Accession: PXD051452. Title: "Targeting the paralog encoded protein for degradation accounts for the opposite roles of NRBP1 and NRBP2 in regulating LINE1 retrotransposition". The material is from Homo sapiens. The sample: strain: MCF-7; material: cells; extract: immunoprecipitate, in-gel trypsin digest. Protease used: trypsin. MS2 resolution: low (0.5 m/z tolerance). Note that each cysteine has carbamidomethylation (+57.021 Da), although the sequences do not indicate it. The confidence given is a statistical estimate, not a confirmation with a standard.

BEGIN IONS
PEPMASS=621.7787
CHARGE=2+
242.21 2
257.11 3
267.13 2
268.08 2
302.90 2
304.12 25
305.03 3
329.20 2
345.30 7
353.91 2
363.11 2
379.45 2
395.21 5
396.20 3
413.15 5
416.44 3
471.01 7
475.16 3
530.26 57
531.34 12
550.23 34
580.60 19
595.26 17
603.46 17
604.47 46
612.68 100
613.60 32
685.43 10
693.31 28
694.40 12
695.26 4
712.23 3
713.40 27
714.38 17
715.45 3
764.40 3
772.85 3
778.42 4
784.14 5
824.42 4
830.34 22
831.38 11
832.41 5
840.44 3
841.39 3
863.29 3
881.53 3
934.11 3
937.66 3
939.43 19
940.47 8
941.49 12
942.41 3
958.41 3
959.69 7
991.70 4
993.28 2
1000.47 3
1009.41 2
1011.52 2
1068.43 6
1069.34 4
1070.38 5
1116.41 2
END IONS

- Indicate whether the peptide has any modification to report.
  Yes, specifically an acetaldehyde adduct on the N-terminus.

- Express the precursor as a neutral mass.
  1241.543 Da; that is (m/z − 1.00728) times 2.

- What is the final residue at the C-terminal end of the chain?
  Arginine, symbol R.

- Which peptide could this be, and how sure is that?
  [+26.0157]-GGGSQHYPEER [highly likely, 85%]; none of these [less likely, 15%]

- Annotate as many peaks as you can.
  precursor-H2O++	612.68
y4+	530.26
b6+	550.23
y5+	693.31
b7+	713.40
y2+	304.12
y6+	830.34
b9+	939.43
y10++	580.60
y4+ M+1	531.34
y7-NH3+	941.49
y5+ M+1	694.40
y6+ M+1	831.38
b10+	1068.43
b5-H2O+	395.21
b5+	413.15
b10+ M+1	1069.34
y7-NH3+ M+1	942.41
a4+	257.11
y7+	958.41
b4-H2O+	267.13